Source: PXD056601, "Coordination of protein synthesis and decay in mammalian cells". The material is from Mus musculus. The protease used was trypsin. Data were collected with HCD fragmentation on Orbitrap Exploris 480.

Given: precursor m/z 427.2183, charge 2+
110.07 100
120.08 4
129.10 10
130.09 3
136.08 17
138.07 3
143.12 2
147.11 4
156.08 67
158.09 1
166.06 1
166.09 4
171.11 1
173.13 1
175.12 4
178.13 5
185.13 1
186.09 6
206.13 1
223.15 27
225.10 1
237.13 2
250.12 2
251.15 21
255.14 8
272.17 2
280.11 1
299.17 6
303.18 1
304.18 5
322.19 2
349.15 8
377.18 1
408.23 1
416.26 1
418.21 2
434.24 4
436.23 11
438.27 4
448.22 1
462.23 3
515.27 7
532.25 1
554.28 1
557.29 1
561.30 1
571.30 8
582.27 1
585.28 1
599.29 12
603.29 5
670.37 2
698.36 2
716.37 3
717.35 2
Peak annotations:
156.08	y(1)
255.14	y(2)
418.21	y(3)
532.25	y(4)
603.29	y(5)
716.37	y(6)
251.15	b(2)
322.19	b(3)
436.23	b(4)
599.29	b(5)
698.36	b(6)
138.07	y(1)-18
304.18	b(3)-18
582.27	b(5)-17
223.15	a(2)
408.23	a(4)
571.30	a(5)
670.37	a(6)
158.09	int(AN-28)
185.13	int(LA)
186.09	int(AN)
299.17	int(LAN)
349.15	int(ANY)
377.18	int(NYV)
448.22	int(ANYV)
462.23	int(LANY)
110.07	Imm-H
136.08	Imm-Y
Leading candidate: HLANYVH
Estimated probability: 0.99
Competing matches: none close
Formula: C39H56N12O10
Error: -2.6 ppm
Share of listed intensity explained: 82%
Cleavages seen: 6 of 6
Organism: Mus musculus
Precursor neutral mass: 852.422 Da